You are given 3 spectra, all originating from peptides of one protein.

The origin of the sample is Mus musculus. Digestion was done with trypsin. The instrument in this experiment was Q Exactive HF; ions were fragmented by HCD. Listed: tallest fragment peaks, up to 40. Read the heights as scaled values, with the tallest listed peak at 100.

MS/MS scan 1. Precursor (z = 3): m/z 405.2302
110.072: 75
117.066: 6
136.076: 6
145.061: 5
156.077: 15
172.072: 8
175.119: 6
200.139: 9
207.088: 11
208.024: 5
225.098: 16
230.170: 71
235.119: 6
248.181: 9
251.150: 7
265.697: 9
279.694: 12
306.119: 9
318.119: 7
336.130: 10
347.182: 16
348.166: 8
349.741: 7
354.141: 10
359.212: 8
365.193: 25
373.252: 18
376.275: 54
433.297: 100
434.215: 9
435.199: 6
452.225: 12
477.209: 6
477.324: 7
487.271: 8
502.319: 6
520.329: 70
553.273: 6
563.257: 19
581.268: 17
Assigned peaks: y1 +K(tmt) (376.28), y2 +G (433.30), y3 +S (520.33), b3 +NLH (365.19), b4 +S (452.23), b5 +E (581.27), y3-H2O (502.32), b3-H2O (347.18), b3-NH3 (348.17), b4-H2O (434.22), b4-NH3 (435.20), b5-H2O (563.26), a2 (200.14), a5 (553.27), int(SG-CO) (117.07), int(SG) (145.06), int(HS-H2O) (207.09), int(HS) (225.10), int(LH) (251.15), int(HSE-H2O) (336.13), int(HSE) (354.14), imm(H) (110.07), whole tag (230.17)
Peptide candidates:
  NLHSEISGK(tmt) (99%)

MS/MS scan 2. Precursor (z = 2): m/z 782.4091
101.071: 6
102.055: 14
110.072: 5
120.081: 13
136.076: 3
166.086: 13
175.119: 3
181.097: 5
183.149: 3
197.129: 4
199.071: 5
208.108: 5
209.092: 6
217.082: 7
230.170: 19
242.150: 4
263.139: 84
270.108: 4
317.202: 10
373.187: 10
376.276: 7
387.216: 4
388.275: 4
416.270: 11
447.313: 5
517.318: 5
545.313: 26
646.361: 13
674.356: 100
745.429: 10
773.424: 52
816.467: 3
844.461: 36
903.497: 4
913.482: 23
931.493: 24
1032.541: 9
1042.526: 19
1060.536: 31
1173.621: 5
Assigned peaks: y1 +F (166.09), y2 +P (263.14), b1 +(tmt)-S (317.20), b2 +V (416.27), b3 +E (545.31), b4 +E (674.36), b5 +V (773.42), b6 +A (844.46), b7 +S (931.49), b8 +E (1060.54), b9 +I (1173.62), y3-H2O (373.19), b7-H2O (913.48), b8-H2O (1042.53), a2 (388.28), a3 (517.32), a4 (646.36), a5 (745.43), a6 (816.47), a7 (903.50), a8 (1032.54), int(SE-H2O) (199.07), int(SE) (217.08), int(IQ) (242.15), imm(Q) (101.07), imm(E) (102.06), imm(F) (120.08), whole tag (230.17)
Peptide candidates:
  (tmt)-SVEEVASEIQPF (99%)

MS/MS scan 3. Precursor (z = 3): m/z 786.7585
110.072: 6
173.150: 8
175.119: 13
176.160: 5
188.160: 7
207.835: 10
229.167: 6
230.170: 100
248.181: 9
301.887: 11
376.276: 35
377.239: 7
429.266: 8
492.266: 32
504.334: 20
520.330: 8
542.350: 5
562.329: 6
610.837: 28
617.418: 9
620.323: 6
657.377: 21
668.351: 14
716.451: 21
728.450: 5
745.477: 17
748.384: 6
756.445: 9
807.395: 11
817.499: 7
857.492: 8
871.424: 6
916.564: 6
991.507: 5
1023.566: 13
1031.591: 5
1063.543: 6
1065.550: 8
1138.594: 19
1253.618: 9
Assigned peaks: y1 +K(tmt) (376.28), y2 +Q (504.33), y3 +L (617.42), y4 +Q (745.48), y6 +YD (1023.57), y7 +D (1138.59), y8 +N(deam) (1253.62), y12^2 (991.51), b1 +(tmt)-F (377.24), b2 +D (492.27), b3 +Q (620.32), b4 +Q (748.38), b6^2 +K(tmt)N(deam) (610.84), b7^2 +D (668.35), b9^2 +YD (807.40), b10^2 +Q (871.42), y4-NH3 (728.45), whole tag (230.17)
Peptide candidates:
  (tmt)-FDQQK(tmt)N(deam)DYDQLQK(tmt) (99%)

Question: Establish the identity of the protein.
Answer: Desmoplakin (Dsp, E9Q557).